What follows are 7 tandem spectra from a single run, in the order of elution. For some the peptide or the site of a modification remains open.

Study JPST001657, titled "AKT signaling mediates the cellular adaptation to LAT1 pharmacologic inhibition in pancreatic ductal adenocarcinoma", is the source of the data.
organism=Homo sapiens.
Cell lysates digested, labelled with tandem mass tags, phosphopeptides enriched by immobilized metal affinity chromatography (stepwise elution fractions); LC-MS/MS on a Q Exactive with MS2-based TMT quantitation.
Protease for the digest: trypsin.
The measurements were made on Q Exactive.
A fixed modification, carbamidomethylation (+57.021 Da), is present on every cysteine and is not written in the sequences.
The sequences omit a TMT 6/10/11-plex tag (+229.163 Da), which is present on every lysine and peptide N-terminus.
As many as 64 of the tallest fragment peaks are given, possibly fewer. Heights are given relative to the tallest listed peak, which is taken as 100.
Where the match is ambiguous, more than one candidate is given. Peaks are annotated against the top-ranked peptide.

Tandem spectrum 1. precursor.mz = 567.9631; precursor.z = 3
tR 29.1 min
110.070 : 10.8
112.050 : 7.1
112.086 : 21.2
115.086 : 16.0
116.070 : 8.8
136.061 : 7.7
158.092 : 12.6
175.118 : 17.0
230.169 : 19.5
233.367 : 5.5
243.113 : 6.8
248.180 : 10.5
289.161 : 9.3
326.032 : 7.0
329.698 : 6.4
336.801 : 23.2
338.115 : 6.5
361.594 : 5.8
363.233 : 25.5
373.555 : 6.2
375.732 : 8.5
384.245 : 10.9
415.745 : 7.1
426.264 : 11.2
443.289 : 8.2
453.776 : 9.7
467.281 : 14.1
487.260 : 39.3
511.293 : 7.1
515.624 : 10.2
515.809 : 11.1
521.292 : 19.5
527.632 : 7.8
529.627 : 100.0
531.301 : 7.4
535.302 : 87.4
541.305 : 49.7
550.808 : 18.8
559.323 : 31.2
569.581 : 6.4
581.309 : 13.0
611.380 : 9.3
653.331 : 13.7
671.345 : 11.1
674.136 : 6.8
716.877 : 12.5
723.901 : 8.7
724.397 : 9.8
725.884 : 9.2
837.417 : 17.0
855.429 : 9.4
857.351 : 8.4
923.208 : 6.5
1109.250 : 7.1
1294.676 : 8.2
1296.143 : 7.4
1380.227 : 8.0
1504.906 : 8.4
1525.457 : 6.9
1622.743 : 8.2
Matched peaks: 175.118 -> y1 | 289.161 -> y3 | 487.260 -> y5 | 671.345 -> y7 | 443.289 -> b2 | 611.380 -> b4 | 384.245 -> b5²⁺ | 158.092 -> y1-NH3 | 653.331 -> y7-H2O | 837.417 -> y9-H3PO4 | 581.309 -> y12-H3PO4²⁺ | 426.264 -> b2-NH3 | 375.732 -> b5-NH3²⁺ | 467.281 -> b7-H3PO4²⁺ | 515.809 -> b8-H3PO4²⁺ | 559.323 -> b9-H3PO4²⁺ | 535.302 -> precursor-H3PO4³⁺ | 112.086 -> imm(R-NH3) | 230.169 -> tag ion
Best match: GRPARPS[+79.9663]PSPTGGR
Probability: 95%
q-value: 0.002
From protein: Centrosomal protein CCDC61 (CCDC61, Q9Y6R9)
Taxon: Homo sapiens

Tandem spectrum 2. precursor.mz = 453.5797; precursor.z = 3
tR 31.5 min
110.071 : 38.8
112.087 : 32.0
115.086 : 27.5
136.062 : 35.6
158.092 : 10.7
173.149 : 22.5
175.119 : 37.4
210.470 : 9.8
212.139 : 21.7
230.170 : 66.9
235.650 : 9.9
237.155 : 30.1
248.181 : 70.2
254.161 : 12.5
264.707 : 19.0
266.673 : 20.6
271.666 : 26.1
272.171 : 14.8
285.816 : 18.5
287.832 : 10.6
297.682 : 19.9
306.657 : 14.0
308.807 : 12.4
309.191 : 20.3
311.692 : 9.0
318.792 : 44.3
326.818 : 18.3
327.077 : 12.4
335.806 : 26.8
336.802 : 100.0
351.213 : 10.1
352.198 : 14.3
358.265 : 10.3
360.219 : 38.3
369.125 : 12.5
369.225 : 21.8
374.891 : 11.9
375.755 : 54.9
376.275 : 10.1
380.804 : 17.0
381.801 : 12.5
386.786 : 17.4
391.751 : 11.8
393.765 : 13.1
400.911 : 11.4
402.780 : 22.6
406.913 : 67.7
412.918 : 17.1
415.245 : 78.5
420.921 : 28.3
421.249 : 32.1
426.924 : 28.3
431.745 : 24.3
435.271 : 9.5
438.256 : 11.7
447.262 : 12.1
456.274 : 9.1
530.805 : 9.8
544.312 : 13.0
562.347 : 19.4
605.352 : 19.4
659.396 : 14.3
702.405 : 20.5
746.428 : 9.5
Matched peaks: 175.119 -> y1 | 272.171 -> y2 | 369.225 -> y3 | 311.692 -> y5²⁺ | 360.219 -> y6²⁺ | 158.092 -> y1-NH3 | 254.161 -> y2-H2O | 351.213 -> y3-H2O | 352.198 -> y3-NH3 | 605.352 -> y5-NH3 | 702.405 -> y6-NH3 | 271.666 -> b3-H3PO4²⁺ | 420.921 -> precursor-H3PO4³⁺ | 112.087 -> imm(R-NH3) | 230.170 -> tag ion
Best match: S[+79.9663]SRPPRPPR
Probability: 70%
Next best: SS[+79.9663]RPPRPPR, probability 30%
Localization is not certain.
From protein: Stabilizer of axonemal microtubules 3 (SAXO3, A0A1B0GTJ6)
Taxon: Homo sapiens

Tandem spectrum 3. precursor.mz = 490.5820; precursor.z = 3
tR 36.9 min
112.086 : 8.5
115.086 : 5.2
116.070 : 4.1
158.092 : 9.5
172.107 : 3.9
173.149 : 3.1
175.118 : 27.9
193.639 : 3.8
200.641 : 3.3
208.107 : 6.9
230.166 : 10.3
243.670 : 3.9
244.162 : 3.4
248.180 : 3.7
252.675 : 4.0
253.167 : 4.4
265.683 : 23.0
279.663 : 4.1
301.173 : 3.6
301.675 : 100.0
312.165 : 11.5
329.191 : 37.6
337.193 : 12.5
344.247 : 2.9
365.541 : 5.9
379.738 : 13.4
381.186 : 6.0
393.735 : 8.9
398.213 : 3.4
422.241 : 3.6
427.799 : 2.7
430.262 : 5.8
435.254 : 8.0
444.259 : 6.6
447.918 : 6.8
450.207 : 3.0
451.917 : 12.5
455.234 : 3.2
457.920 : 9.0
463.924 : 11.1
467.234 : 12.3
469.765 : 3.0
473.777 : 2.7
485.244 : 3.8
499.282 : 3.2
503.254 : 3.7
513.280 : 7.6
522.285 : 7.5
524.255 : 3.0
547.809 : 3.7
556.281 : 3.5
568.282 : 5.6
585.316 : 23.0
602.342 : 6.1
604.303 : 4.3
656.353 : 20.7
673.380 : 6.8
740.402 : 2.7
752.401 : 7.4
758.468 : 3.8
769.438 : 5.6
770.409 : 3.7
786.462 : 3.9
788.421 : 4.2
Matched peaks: 175.118 -> y1 | 329.191 -> y3 | 193.639 -> b1²⁺ | 244.162 -> b2²⁺ | 602.342 -> b3 | 301.675 -> b3²⁺ | 673.380 -> b4 | 337.193 -> b4²⁺ | 786.462 -> b5 | 393.735 -> b5²⁺ | 444.259 -> b6²⁺ | 158.092 -> y1-NH3 | 312.165 -> y3-NH3 | 398.213 -> y4-H3PO4 | 485.244 -> y5-H3PO4 | 770.409 -> y8-H3PO4 | 585.316 -> b3-NH3 | 656.353 -> b4-NH3 | 769.438 -> b5-NH3 | 435.254 -> b6-H2O²⁺ | 522.285 -> b8-H3PO4²⁺ | 758.468 -> a5 | 457.920 -> precursor-H3PO4³⁺ | 112.086 -> imm(R-NH3)
Best match: RTDALTSS[+79.9663]PGR
Probability: 50%
Next best: RTDALT[+79.9663]SSPGR, probability 45%
Localization is not certain.
From protein: DNA replication licensing factor MCM2 (MCM2, P49736)
Taxon: Homo sapiens

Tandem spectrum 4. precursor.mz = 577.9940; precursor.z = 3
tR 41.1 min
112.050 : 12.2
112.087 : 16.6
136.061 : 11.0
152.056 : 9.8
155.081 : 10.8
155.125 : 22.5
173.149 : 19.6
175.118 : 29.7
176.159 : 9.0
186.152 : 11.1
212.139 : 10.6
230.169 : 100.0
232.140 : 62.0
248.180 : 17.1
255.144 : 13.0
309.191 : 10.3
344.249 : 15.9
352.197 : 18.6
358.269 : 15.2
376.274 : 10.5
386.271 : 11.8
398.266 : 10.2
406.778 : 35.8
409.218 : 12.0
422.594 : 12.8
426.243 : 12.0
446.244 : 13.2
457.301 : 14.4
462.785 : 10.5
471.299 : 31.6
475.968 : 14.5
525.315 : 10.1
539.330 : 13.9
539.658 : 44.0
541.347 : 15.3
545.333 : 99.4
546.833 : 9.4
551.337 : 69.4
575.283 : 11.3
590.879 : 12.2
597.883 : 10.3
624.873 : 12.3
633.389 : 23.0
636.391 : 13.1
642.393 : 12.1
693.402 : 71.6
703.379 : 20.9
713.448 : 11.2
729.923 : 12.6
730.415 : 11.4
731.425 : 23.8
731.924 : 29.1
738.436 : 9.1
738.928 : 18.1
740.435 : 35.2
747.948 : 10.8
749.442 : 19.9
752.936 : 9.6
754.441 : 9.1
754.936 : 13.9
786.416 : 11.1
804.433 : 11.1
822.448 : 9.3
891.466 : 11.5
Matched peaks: 175.118 -> y1 | 426.243 -> y4 | 525.315 -> y5 | 693.402 -> y7 | 822.448 -> y8 | 386.271 -> b1 | 255.144 -> y2-NH3 | 352.197 -> y3-NH3 | 409.218 -> y4-NH3 | 804.433 -> y8-H2O | 891.466 -> y9-H3PO4 | 446.244 -> y9-H3PO4²⁺ | 624.873 -> y10-H3PO4²⁺ | 406.778 -> b3-H3PO4²⁺ | 471.299 -> b4-H3PO4²⁺ | 633.389 -> b8-H3PO4²⁺ | 545.333 -> precursor-H3PO4³⁺ | 112.087 -> imm(R-NH3) | 230.169 -> tag ion
Best match: RKS[+79.9663]EPAVGPPR
Probability: 99%
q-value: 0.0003
From protein: Sorbin and SH3 domain-containing protein 2 (SORBS2, O94875)
Taxon: Homo sapiens

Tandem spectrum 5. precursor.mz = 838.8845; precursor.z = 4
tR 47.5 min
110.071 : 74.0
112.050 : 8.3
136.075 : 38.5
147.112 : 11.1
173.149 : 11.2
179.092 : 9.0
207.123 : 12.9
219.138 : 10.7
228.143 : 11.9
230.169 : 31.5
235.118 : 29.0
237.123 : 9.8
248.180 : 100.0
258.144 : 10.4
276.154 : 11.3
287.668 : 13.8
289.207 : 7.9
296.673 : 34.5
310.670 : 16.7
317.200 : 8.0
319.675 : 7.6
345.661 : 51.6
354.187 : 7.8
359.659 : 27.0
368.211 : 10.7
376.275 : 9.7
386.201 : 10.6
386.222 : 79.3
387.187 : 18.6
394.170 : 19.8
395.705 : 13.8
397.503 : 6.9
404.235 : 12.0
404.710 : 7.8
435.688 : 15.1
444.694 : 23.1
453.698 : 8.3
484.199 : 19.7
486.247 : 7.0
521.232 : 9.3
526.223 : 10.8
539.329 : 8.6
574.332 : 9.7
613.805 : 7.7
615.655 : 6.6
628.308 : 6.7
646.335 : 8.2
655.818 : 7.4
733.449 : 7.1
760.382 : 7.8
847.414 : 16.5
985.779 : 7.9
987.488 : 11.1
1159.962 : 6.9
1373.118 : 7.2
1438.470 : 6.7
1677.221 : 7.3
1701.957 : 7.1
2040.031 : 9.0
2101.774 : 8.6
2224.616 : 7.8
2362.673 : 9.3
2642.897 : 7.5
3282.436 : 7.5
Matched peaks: 376.275 -> y1 | 987.488 -> y17²⁺ | 317.200 -> b1 | 484.199 -> b2 | 359.659 -> b4²⁺ | 453.698 -> b6²⁺ | 386.222 -> b2-H3PO4 | 310.670 -> b4-H3PO4²⁺ | 354.187 -> b5-H3PO4²⁺ | 394.170 -> b5-H2O²⁺ | 404.710 -> b6-H3PO4²⁺ | 444.694 -> b6-H2O²⁺ | 526.223 -> b7-H2O²⁺ | 289.207 -> a1 | 258.144 -> int(GSI) | 110.071 -> imm(H) | 136.075 -> imm(Y) | 230.169 -> tag ion
Best match: SS[+79.9663]PHSTYYM[+15.9949]GQSSSGGSIHSNLEQEK
Probability: 85%
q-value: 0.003
From protein: Kinase D-interacting substrate of 220 kDa (KIDINS220, Q9ULH0)
Taxon: Homo sapiens

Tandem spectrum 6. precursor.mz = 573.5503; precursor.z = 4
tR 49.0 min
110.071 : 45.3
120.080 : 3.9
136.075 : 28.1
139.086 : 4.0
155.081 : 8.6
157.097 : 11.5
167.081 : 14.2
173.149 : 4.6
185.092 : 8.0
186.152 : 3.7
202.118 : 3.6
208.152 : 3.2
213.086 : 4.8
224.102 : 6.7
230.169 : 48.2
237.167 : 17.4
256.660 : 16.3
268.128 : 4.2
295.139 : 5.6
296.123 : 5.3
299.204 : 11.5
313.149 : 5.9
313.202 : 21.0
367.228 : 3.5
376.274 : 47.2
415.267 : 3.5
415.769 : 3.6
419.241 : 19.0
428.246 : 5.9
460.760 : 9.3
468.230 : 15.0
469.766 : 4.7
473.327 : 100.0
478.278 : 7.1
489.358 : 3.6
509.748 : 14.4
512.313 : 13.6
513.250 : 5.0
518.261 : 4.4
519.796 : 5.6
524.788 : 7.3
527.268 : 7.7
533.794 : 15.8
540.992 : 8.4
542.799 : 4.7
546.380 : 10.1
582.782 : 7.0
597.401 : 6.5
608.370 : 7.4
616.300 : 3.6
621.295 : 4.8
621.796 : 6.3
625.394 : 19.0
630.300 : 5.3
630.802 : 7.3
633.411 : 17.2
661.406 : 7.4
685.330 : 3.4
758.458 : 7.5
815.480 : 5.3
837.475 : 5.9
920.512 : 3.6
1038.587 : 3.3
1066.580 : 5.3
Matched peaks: 376.274 -> y1 | 473.327 -> y2 | 237.167 -> y2²⁺ | 661.406 -> y4 | 758.458 -> y5 | 815.480 -> y6 | 468.230 -> b6²⁺ | 582.782 -> b8²⁺ | 512.313 -> b3-H3PO4 | 256.660 -> b3-H3PO4²⁺ | 625.394 -> b4-H3PO4 | 313.202 -> b4-H3PO4²⁺ | 837.475 -> b6-H3PO4 | 419.241 -> b6-H3PO4²⁺ | 469.766 -> b7-H3PO4²⁺ | 509.748 -> b7-H2O²⁺ | 1066.580 -> b8-H3PO4 | 533.794 -> b8-H3PO4²⁺ | 155.081 -> int(GP) | 157.097 -> int(PS-CO) | 167.081 -> int(PS-H2O) | 185.092 -> int(PS) | 213.086 -> int(PD) | 295.139 -> int(QPS-H2O) | 313.149 -> int(QPS) | 230.169 -> tag ion
Best match: RGS[+79.9663]LPDTQPSQGPSTPK
Probability: 99%
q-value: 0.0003
From protein: Kinesin-like protein KIF18B (KIF18B, Q86Y91)
Taxon: Homo sapiens

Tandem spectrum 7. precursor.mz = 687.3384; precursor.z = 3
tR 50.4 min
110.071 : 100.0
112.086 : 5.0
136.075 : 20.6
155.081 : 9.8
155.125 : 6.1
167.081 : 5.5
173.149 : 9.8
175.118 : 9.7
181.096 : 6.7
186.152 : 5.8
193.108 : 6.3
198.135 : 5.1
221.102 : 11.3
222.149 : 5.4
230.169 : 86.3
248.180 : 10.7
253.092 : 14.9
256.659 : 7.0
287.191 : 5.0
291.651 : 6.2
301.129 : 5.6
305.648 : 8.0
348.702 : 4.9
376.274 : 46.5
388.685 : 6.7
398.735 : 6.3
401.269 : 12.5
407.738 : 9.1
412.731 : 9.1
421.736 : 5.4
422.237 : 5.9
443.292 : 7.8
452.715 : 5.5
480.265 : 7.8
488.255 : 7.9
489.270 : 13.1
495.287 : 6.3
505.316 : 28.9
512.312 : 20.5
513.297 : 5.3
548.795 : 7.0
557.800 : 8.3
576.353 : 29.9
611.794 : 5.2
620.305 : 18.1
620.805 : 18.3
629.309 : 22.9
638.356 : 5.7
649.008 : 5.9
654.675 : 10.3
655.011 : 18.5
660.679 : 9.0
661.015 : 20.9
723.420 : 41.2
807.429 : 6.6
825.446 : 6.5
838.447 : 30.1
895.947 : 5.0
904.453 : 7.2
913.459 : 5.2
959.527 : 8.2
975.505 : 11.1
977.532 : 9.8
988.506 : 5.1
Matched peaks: 376.274 -> y1 | 505.316 -> y2 | 576.353 -> y3 | 723.420 -> y4 | 838.447 -> y5 | 975.505 -> y6 | 488.255 -> y6²⁺ | 287.191 -> b1 | 443.292 -> b2 | 222.149 -> b2²⁺ | 305.648 -> b3²⁺ | 512.312 -> b3-H3PO4 | 256.659 -> b3-H3PO4²⁺ | 348.702 -> b5-H3PO4²⁺ | 388.685 -> b5-H2O²⁺ | 412.731 -> b6-H3PO4²⁺ | 452.715 -> b6-H2O²⁺ | 620.305 -> b9-H3PO4²⁺ | 654.675 -> precursor-H3PO4³⁺ | 253.092 -> int(HD) | 301.129 -> int(YH) | 110.071 -> imm(H) | 112.086 -> imm(R-NH3) | 136.075 -> imm(Y) | 230.169 -> tag ion | 620.805 -> b9-H3PO4²⁺ M+1 | 655.011 -> precursor-H3PO4³⁺ M+1
Best match: GRS[+79.9663]PSQYHDFAEK
Probability: 95%
Next best: GRSPS[+79.9663]QYHDFAEK, probability 5%
Localization is not certain.
From protein: Transcription factor 20 (TCF20, Q9UGU0)
Taxon: Homo sapiens